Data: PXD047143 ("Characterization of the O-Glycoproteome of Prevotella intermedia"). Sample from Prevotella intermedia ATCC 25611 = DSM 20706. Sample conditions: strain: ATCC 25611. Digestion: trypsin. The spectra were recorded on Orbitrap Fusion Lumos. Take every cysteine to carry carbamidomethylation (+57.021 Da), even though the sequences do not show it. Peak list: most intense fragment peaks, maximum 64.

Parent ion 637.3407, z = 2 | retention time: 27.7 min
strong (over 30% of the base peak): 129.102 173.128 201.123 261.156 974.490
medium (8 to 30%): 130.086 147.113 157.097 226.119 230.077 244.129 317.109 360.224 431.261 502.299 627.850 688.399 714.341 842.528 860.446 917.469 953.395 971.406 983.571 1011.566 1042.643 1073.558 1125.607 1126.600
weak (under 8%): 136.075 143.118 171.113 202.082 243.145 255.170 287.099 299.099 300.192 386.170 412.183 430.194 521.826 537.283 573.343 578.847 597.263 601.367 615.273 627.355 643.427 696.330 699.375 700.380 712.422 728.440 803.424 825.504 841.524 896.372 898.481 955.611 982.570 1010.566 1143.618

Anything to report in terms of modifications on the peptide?
The answer is no.

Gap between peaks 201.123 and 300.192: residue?
Between the peaks lies a gap of 99.069, matching valine (V), for which the residue mass is 99.068.

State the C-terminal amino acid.
Lysine, written K.

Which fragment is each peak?
y1 (147.11), y2 (261.16), y3 (360.22), y4 (431.26), y5 (502.30), y6 (601.37), y7 (688.40), y8 (803.42), y9 (860.45), y10 (917.47), y11 (974.49), y12 (1073.56), y12 2+ (537.28), b2 (201.12), b3 (300.19), y1-H2O (129.10), y1-NH3 (130.09), y2-H2O (243.15), y2-NH3 (244.13), a2 (173.13), internal VA-CO (143.12), internal VG (157.10), internal VA (171.11), internal GGD (230.08), internal GGGD (287.10), internal GGDS (317.11)

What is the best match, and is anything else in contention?
SLVGGGDSVAAVNK (99%)

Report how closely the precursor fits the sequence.
The calculated m/z equals 637.3410; accordingly, the error equals -0.4 ppm.